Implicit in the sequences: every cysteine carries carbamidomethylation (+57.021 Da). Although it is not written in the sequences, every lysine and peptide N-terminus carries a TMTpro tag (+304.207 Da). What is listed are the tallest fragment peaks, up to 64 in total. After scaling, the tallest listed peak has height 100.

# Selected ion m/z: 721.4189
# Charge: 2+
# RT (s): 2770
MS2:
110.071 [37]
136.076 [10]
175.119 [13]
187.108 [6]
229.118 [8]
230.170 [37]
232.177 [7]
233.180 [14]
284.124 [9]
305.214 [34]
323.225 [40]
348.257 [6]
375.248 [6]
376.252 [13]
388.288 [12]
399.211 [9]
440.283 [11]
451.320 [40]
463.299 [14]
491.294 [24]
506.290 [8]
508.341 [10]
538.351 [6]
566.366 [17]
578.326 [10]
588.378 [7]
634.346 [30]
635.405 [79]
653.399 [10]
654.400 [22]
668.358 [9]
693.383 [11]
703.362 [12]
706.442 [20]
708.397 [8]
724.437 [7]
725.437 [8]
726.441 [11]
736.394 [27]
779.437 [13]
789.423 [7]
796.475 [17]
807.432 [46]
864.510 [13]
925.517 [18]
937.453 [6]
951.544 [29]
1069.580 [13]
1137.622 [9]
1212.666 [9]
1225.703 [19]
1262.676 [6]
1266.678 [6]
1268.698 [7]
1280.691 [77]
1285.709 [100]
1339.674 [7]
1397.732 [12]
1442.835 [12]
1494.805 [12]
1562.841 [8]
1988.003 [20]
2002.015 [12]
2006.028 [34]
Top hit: WSGTAPSK
How sure: near certain, 99%
Elemental formula: C53[13C]14H106N12[15N]4O18; Theoretical neutral mass: 1440.8222 Da; Share of listed intensity explained: 31%; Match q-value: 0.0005; Species: Rattus norvegicus; Precursor neutral mass: 1440.823 Da; Order not fixed by the main ion series: G3-T4
Matched peaks:
cleaved tag 305.214
y1 451.320
a1 463.299
b1 491.294
y2 538.351
b2 578.326
y3 635.405
y4 706.442
a4 708.397
b4 736.394
a5 779.437
b5-H2O 789.423
b5 807.432
y6 864.510
y7 951.544

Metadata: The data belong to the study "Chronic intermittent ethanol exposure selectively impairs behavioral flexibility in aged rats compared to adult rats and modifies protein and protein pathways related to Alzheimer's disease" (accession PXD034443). Sample: Rattus norvegicus. Recorded for this sample: material: hippocampus; time: young adult (8 weeks old at start); tmt mix: ethanol gavage and water gavage rats; fraction: 13. The proteins had been digested by trypsin. Measured on Q Exactive HF.